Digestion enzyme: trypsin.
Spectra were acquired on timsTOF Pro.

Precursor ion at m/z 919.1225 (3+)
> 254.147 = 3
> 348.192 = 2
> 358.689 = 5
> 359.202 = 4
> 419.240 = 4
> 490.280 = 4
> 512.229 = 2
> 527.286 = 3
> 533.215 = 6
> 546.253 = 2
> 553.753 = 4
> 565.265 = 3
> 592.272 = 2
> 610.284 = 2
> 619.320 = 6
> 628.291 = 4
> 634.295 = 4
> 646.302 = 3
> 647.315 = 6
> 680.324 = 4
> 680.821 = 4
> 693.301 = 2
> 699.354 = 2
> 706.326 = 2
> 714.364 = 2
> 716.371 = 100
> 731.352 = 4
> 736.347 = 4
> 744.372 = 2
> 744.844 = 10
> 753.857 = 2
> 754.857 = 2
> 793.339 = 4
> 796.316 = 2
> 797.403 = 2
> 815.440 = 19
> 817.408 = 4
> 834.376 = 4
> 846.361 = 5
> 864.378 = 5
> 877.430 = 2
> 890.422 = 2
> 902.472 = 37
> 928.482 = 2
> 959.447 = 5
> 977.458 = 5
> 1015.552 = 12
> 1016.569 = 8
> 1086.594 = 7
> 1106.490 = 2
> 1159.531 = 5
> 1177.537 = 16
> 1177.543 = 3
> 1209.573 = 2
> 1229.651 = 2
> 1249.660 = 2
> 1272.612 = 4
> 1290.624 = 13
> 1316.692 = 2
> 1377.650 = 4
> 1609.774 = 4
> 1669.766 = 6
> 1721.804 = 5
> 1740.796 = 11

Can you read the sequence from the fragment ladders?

Precursor m/z 919.1225 at 3+ works out to 2754.346 Da neutral mass.

Take water plus a proton (19.018) as the start and read the y series from the C-terminus:
y ion 419.240: +400.222 = an unassigned stretch
y ion 490.280: +71.040 = A
y ion 619.320: +129.040 = E
y ion 716.371: +97.051 = P
y ion 815.440: +99.069 = V
y ion 902.472: +87.032 = S
y ion 1015.552: +113.080 = L/I
y ion 1086.594: +71.042 = A
y ion 1249.660: +163.066 = Y
End of the y ladder to MH+: 1505.69 = an unassigned stretch

b ions, from the N-terminus, starting at a proton (1.007):
b ion 533.215: +532.208 = an unassigned stretch
b ion 646.302: +113.087 = L/I
b ion 793.339: +147.037 = M(+15.99)
b ion 864.378: +71.039 = A
b ion 977.458: +113.080 = L/I
b ion 1106.490: +129.032 = E
b ion 1177.543: +71.053 = A
b ion 1290.624: +113.081 = L/I
b ion 1377.650: +87.026 = S
b ion 1669.766: +292.116 = a mass that would fit E + Y
b ion 1740.796: +71.030 = A

Between the cleavages of b 1377.650 and y 1249.660, by the precursor mass: 129.05 = E

From these steps alone: <532.208>LM[+15.9949]ALEALSEYALSVPEA<400.222>. Each L may be isoleucine.

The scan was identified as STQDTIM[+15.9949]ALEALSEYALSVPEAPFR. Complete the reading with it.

STQDT weighs 532.213, for the gap of 532.208.
PFR weighs 400.222, for the gap of 400.222.
Peptide mass: 2754.342 Da (calculated).

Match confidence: 0.99
Labelled peaks:
  348.192 int. YAL
  358.689 y6++
  419.240 y3+
  490.280 y4+
  533.215 b5+
  619.320 y5+
  628.291 b6-H2O+
  646.302 b6+
  699.354 y6-NH3+
  716.371 y6+
  793.339 b7+
  815.440 y7+
  846.361 b8-H2O+
  864.378 b8+
  902.472 y8+
  959.447 b9-H2O+
  977.458 b9+
  1015.552 y9+
  1086.594 y10+
  1106.490 b10+
  1159.531 b11-H2O+
  1177.543 b11+
  1249.660 y11+
  1272.612 b12-H2O+
  1290.624 b12+
  1377.650 b13+
  1669.766 b15+
  1740.796 b16+